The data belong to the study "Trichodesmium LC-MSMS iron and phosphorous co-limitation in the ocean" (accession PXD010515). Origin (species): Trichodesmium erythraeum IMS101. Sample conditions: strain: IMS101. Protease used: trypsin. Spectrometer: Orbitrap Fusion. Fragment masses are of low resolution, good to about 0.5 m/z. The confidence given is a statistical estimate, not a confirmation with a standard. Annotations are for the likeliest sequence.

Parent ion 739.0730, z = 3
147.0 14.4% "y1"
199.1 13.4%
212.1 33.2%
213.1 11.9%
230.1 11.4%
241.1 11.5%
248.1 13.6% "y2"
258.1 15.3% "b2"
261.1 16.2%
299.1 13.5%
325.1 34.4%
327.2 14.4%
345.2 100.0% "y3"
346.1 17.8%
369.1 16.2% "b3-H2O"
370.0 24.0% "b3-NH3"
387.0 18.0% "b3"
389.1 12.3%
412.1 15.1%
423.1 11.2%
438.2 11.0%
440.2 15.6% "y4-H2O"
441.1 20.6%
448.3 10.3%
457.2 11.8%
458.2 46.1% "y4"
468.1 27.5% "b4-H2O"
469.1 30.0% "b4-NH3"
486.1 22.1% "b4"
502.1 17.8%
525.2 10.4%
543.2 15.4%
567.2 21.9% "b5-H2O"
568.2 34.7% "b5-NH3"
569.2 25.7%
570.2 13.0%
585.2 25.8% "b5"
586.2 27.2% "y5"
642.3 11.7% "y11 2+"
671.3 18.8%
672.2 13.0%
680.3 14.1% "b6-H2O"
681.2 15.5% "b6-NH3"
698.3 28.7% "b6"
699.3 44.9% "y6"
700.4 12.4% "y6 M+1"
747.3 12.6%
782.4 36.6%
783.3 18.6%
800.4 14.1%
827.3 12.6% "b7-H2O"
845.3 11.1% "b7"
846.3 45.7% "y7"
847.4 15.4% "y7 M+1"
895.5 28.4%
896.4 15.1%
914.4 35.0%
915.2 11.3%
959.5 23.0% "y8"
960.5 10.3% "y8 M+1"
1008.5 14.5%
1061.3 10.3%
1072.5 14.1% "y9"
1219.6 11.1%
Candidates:
  QEEVVLFSPNLLM[Oxidation]LQLPTK - 0.99
Elemental formula: C101H167N23O30S
Error: +0.1 ppm
Share of listed intensity explained: 55%
Taxon: Trichodesmium erythraeum
Measured neutral mass: 2214.197 Da